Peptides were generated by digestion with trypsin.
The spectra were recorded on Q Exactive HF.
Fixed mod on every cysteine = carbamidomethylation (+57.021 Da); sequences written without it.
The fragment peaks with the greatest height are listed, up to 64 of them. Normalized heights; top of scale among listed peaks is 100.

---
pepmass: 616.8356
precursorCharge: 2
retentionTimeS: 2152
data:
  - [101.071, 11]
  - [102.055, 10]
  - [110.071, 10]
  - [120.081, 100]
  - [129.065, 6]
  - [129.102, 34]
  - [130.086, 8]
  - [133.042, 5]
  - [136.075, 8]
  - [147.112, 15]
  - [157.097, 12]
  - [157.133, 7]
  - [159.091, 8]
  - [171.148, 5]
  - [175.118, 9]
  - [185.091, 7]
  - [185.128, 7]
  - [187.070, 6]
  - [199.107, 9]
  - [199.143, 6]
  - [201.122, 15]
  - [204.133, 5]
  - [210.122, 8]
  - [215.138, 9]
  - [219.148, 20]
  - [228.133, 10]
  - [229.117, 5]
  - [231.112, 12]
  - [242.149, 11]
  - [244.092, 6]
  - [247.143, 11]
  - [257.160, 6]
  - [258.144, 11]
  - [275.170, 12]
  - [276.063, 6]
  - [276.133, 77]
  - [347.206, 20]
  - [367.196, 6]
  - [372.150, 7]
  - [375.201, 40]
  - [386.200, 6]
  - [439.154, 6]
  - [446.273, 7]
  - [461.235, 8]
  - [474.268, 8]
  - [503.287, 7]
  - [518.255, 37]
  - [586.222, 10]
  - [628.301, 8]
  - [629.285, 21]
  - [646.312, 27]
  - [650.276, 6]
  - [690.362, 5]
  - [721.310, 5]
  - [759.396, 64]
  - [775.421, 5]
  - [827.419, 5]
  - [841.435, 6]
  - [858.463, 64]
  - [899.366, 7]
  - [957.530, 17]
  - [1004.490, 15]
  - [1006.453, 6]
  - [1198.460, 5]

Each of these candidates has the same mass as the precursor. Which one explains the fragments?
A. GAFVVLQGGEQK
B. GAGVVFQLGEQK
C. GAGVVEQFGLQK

Best fit: A

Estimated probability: 0.99
What each peak is: 120.081 -> F immonium | 276.133 -> b3 | 759.396 -> y7 | 858.463 -> y8 | 375.201 -> b4 | 518.255 -> y5 | 129.102 -> y1-H2O | 646.312 -> y6 | 629.285 -> y6-NH3 | 347.206 -> a4 | 219.148 -> internal FV-CO | 957.530 -> y9 | 147.112 -> y1 | 275.170 -> y2 | 101.071 -> a2 | 247.143 -> internal FV | 242.149 -> internal LQ | 258.144 -> y2-NH3 | 102.055 -> E immonium | 461.235 -> y4 | 474.268 -> b5 | 628.301 -> y6-H2O | 130.086 -> y1-NH3 | 446.273 -> a5 | 372.150 -> internal QGGE | 187.070 -> internal GE | 841.435 -> y8-NH3 | 244.092 -> internal GGE | 129.065 -> b2 | 199.143 -> internal VV | 386.200 -> y3-H2O | 257.160 -> y2-H2O | 171.148 -> internal VV-CO